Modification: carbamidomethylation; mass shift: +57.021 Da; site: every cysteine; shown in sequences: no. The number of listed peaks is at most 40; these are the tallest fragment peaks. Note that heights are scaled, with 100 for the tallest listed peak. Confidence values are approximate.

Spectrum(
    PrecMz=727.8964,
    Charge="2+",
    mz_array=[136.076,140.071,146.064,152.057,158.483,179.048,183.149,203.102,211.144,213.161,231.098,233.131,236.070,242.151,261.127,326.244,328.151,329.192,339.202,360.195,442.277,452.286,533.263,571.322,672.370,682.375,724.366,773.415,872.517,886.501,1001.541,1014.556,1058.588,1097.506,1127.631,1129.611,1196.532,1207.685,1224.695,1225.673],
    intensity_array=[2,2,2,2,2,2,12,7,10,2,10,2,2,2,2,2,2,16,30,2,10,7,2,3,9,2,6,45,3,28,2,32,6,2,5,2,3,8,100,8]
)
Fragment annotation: 329.192 = y3 +PGR, 442.277 = y4 +L, 571.322 = y5 +E, 672.370 = y6 +T, 773.415 = y7 +T, 886.501 = y8 +I, 1014.556 = y9 +Q, 1127.631 = y10 +L, 1224.695 = y11 +P, 231.098 = b2 +TE, 328.151 = b3 +P, 682.375 = b6 +LQI, 203.102 = a2, 183.149 = int PL-CO, 211.144 = int PL, 242.151 = int LQ, 339.202 = int PLQ, 452.286 = int PLQI
Putative peptide: TEPLQITTELPGR
ID confidence: near certain, 99%
Modified residues: none; Chemical formula: C63H107N17O22; Theoretical neutral mass: 1453.7777 Da; Error: +0.4 ppm; Intensity explained: 83%; Protein's organism: Escherichia coli; Residues whose order the peaks leave open: T1-E2, P11-R13

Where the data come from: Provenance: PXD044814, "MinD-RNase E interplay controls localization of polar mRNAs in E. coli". Source species: Escherichia coli. Sample details: strain: chi1488 (minicell-producing); material: minicells (cell poles); extract: anti-GFP pull-down of MS2-GFP-bound RNA, on-bead tryptic digest. enzyme=trypsin. Instrument of acquisition: Q Exactive Plus. Peaks come from MaxQuant's processed lists, in which most multiply charged fragments are given as 1+.